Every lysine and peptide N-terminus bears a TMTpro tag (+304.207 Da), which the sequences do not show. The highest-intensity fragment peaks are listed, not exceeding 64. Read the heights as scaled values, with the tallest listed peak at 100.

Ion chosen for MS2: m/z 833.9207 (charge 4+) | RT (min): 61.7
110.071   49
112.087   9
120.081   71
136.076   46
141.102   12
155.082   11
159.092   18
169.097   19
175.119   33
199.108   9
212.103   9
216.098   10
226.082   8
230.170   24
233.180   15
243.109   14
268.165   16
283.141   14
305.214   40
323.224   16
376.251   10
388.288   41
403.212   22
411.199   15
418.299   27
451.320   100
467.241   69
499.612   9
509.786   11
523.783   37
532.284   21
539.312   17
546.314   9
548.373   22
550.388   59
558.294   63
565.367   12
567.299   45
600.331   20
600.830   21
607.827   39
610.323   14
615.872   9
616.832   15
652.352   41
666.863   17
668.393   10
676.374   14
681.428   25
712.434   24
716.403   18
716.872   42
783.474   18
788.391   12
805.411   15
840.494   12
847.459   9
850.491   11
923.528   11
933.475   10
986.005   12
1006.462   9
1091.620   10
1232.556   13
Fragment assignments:
* 112.087 = R-NH3 immonium
* 120.081 = F immonium
* 136.076 = Y immonium
* 159.092 = W immonium
* 175.119 = y1
* 305.214 = cleaved tag
* 418.299 = b1
* 565.367 = b2
* 712.434 = b3
* 783.474 = b4
* 788.391 = y8
* 840.494 = b5
* 923.528 = b6-H2O
Proposed sequence: IFFAGTETATKWSGYM[Oxidation]EGAVEAGER, 0.90
Modified residues: oxidation on M16
Elemental formula: C137[13C]14H228N32[15N]4O46S
Calculated monoisotopic mass: 3331.6680 Da
Bonds covered: 7 of 24
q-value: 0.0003
From protein: Amine oxidase [flavin-containing] A (MAOA, P21397)
Organism: Homo sapiens

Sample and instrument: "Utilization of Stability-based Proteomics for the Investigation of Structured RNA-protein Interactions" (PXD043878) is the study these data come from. The sample was obtained from Homo sapiens. The sample: strain: LNCaP; material: nuclear lysate. Peptides were generated by digestion with trypsin. For these measurements the instrument was Orbitrap Exploris 480 and fragmentation was done by HCD.